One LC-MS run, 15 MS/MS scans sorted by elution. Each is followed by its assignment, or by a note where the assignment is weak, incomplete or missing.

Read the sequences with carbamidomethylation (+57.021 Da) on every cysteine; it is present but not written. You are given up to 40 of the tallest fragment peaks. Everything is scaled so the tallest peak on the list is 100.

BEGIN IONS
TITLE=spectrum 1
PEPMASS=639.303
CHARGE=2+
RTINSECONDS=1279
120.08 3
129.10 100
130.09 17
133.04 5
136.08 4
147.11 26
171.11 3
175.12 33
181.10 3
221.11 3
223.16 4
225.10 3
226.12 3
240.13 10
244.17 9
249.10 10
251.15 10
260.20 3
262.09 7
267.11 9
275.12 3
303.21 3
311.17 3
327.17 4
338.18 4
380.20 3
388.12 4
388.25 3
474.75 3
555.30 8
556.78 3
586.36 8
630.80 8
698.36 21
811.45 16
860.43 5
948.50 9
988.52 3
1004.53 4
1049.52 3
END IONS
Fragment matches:
129.10,y(1)-H2O+
147.11,y(1)+
130.09,y(1)-NH3+
586.36,y(6)+
262.09,a(2)+
133.04,a(1)+
860.43,y(8)+
388.25,y(4)+
988.52,y(9)+
260.20,y(2)+
Proposed peptide: CEKNCPTGAIK
Est. probability: 0.95
Mods: only the fixed ones | Matched intensity: 46% | Bond coverage: 6 of 10 | Source protein: Ion-translocating oxidoreductase complex subunit B (rnfB, Q73LH0) | Protein's organism: Treponema denticola

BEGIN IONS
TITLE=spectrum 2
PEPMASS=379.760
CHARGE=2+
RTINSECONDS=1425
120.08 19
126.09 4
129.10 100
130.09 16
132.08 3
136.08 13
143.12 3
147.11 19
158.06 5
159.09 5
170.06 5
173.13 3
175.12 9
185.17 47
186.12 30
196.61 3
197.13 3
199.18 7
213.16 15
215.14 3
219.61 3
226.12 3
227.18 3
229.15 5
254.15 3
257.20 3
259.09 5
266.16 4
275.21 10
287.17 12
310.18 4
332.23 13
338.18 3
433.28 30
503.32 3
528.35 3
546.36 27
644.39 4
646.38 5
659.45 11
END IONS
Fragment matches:
129.10,y(1)-H2O+
185.17,a(2)+
433.28,y(4)+
186.12,int(GK)
546.36,y(5)+
147.11,y(1)+
130.09,y(1)-NH3+
213.16,b(2)+
332.23,y(3)+
287.17,int(TGK)
659.45,y(6)+
275.21,y(2)+
199.18,int(LI-CO)
257.20,y(2)-H2O+
197.13,int(IT-H2O)
528.35,y(5)-H2O+
227.18,int(LI)
215.14,int(IT)
Proposed peptide: VLITGKK
Est. probability: 0.98
Mods: none | Matched intensity: 75% | Bond coverage: 6 of 6 | Source protein: Chromosome partition protein Smc (smc, Q73ML2) | Protein's organism: Treponema denticola

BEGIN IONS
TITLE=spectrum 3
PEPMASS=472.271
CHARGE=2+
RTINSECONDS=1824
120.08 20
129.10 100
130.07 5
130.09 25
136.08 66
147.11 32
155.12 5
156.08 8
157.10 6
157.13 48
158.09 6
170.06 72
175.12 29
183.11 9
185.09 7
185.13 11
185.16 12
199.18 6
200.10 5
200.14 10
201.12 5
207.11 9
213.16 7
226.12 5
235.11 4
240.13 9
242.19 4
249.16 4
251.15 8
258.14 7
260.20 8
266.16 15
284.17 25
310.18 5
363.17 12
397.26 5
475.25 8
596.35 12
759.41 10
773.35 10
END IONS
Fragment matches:
129.10,y(1)-H2O+
136.08,immonium Y
157.13,a(2)+
147.11,y(1)+
130.09,y(1)-NH3+
284.17,y(2)+
266.16,y(2)-H2O+
596.35,y(5)+
363.17,int(YAQ)
185.13,b(2)+
759.41,y(6)+
397.26,y(3)+
Proposed peptide: ALYAQIHK
Est. probability: 0.90
Mods: none | Matched intensity: 55% | Bond coverage: 5 of 7 | Source protein: Hydrolase, haloacid dehalogenase-like family (TDE_1878, Q73LI4) | Protein's organism: Treponema denticola

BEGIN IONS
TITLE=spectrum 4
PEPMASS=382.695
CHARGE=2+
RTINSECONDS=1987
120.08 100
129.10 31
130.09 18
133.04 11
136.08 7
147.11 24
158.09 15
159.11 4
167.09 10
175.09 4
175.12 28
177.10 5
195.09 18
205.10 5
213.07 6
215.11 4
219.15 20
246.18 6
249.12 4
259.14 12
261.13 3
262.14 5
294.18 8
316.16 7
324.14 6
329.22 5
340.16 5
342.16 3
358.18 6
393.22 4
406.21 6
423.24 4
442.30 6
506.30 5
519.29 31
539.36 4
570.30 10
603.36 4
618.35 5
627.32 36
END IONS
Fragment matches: -
Proposed peptide: none found

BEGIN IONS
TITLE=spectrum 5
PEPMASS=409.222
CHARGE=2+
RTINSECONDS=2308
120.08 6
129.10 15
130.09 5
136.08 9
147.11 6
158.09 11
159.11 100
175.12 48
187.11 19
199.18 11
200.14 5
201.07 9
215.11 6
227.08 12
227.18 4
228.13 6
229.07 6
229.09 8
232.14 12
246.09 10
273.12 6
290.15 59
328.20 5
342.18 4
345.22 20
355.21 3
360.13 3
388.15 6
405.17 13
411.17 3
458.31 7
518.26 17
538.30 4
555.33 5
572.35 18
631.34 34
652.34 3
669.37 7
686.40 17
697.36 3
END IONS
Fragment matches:
175.12,y(1)+
345.22,y(3)+
572.35,y(5)+
686.40,y(6)+
232.14,y(2)+
158.09,y(1)-NH3+
246.09,b(2)+
458.31,y(4)+
669.37,y(6)-NH3+
229.07,b(2)-NH3+
215.11,y(2)-NH3+
555.33,y(5)-NH3+
328.20,y(3)-NH3+
342.18,int(NNI)
360.13,b(3)+
Proposed peptide: MNNILGR
Est. probability: 0.99
Mods: none | Matched intensity: 33% | Bond coverage: 6 of 6 | Source protein: Citrate lyase alpha chain (citF, Q73M78) | Protein's organism: Treponema denticola

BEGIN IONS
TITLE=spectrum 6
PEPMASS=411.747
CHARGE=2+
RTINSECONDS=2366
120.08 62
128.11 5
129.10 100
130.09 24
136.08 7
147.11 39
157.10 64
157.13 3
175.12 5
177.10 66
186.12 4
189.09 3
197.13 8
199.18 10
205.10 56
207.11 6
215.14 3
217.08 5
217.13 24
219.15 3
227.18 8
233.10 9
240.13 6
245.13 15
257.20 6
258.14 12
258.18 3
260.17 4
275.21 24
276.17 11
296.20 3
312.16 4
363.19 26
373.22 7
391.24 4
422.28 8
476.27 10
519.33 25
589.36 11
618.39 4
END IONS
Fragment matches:
129.10,y(1)-H2O+
177.10,a(2)+
120.08,immonium F
205.10,b(2)+
147.11,y(1)+
519.33,y(4)+
275.21,y(2)+
130.09,y(1)-NH3+
217.13,int(PF-CO)
245.13,int(PF)
276.17,a(3)+
422.28,y(3)+
197.13,int(VP)
373.22,int(PFK)
257.20,y(2)-H2O+
260.17,y(4)++
618.39,y(5)+
258.18,y(2)-NH3+
Proposed peptide: GFVPFKK
Est. probability: 0.90
Mods: none | Matched intensity: 70% | Bond coverage: 5 of 6 | Source protein: Topoisomerase IV, A subunit, putative (TDE_2118, Q73KU9) | Protein's organism: Treponema denticola

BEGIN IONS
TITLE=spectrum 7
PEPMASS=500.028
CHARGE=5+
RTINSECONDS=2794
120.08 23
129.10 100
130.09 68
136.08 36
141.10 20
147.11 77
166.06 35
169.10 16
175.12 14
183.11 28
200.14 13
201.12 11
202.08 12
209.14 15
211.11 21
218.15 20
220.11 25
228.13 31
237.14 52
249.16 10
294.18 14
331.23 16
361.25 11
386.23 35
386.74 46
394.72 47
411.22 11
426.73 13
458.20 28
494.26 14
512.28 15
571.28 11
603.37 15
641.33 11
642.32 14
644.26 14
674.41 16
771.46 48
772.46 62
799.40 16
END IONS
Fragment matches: -
Proposed peptide: unassigned

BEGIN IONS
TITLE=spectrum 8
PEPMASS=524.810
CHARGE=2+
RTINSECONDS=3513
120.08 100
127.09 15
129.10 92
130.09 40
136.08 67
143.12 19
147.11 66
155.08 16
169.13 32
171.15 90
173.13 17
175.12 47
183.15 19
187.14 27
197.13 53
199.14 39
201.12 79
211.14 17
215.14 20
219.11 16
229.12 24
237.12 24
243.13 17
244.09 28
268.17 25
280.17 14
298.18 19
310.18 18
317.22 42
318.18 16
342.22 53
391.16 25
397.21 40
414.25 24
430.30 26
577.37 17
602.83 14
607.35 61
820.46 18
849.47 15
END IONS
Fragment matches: -
Proposed peptide: none found

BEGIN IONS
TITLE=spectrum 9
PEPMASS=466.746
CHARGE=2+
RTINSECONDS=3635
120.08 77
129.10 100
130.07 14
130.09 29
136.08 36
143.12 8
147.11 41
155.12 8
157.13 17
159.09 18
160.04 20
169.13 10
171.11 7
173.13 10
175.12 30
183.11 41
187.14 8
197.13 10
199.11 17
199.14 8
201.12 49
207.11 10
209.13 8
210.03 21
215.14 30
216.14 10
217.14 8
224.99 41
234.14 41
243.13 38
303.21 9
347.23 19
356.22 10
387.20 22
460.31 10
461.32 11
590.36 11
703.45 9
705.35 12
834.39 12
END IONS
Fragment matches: -
Proposed peptide: unknown

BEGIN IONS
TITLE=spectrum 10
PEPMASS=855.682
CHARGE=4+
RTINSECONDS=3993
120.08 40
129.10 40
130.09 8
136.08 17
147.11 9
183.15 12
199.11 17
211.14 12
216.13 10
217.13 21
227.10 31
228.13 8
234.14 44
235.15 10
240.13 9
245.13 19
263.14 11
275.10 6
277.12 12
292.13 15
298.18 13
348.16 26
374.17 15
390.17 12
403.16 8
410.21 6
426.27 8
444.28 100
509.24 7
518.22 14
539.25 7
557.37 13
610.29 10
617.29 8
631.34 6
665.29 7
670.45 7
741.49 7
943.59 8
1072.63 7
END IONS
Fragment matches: -
Proposed peptide: no peptide assigned

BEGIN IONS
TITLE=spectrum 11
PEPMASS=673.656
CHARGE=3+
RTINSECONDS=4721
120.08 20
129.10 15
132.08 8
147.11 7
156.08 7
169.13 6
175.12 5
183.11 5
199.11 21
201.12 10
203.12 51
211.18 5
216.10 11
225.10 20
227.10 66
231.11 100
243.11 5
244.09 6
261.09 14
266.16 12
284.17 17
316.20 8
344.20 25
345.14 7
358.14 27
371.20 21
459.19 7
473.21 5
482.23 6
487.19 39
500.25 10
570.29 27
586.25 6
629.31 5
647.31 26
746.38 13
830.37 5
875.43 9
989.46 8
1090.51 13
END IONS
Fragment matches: -
Proposed peptide: none found

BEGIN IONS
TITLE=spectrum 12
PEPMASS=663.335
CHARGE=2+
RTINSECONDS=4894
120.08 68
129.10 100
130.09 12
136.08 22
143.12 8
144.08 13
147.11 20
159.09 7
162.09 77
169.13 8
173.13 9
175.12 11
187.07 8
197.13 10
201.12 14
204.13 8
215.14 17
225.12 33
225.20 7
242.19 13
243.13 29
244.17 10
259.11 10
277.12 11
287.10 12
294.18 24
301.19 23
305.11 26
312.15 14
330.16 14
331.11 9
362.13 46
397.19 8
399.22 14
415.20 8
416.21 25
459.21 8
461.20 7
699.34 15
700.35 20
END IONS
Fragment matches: -
Proposed peptide: unidentified

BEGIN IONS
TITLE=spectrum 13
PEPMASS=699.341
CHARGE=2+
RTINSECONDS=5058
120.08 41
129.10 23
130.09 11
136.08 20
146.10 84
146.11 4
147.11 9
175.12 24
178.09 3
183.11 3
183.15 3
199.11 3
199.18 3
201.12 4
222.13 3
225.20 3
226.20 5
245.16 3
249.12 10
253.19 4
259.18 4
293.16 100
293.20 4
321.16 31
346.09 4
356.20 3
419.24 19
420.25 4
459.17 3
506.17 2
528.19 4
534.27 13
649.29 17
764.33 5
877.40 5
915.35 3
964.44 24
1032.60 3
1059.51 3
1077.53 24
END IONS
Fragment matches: -
Proposed peptide: no confident match

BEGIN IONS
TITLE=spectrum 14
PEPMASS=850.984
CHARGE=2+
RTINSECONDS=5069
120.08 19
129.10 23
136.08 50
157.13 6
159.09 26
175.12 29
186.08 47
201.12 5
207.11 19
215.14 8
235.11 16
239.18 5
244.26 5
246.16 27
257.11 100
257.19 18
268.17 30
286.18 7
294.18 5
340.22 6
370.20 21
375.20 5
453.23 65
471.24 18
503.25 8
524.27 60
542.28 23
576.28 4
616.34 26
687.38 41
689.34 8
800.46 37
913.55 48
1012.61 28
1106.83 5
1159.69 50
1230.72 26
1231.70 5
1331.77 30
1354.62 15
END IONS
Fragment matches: -
Proposed peptide: none found

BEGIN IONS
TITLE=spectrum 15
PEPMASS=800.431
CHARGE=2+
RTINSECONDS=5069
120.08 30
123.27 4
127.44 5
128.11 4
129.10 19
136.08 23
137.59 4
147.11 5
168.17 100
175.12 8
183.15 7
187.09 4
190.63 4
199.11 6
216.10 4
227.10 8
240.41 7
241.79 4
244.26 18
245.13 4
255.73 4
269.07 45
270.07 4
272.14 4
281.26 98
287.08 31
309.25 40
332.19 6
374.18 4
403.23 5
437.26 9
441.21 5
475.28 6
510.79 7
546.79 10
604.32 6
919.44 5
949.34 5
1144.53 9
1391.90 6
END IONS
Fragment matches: -
Proposed peptide: unknown

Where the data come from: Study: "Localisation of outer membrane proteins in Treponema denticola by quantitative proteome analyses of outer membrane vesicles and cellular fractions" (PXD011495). Species of origin: Treponema denticola ATCC 35405. Sample conditions: strain: ATCC 35405. Enzyme: trypsin. Acquired on Q Exactive.